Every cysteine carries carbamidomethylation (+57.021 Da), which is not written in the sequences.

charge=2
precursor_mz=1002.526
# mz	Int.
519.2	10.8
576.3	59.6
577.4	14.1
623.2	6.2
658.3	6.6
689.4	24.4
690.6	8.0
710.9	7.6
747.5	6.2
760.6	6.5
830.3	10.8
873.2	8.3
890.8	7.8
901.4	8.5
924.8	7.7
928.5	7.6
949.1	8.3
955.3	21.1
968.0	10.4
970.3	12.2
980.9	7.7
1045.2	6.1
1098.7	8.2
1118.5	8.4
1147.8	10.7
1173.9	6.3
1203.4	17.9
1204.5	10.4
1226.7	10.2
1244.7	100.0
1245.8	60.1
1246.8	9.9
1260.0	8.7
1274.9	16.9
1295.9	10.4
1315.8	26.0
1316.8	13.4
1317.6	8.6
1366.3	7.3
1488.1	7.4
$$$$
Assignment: Q[-17.0265]IFFGLAPGWVVNMADKK (prob. 0.35)
Measured neutral mass: 2003.037 Da
Interpreted peaks: 1244.7 is y11, 1245.8 is y11 isotope, 576.3 is b5, 1315.8 is y12, 689.4 is b6, 577.4 is b5 isotope, 1316.8 is y12 isotope, 519.2 is b4, 1147.8 is y10, 1226.7 is y11-H2O, 890.8 is y16²⁺, 658.3 is y12²⁺, 760.6 is b7, 623.2 is y11²⁺

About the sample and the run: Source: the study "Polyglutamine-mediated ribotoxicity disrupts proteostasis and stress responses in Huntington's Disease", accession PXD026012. The study covers Homo sapiens and Mus musculus. Sample conditions: method: CID, ion trap MS/MS peak list (MaxQuant). Proteolytic enzyme: trypsin. Fragment masses are of low resolution, good to about 0.5 m/z.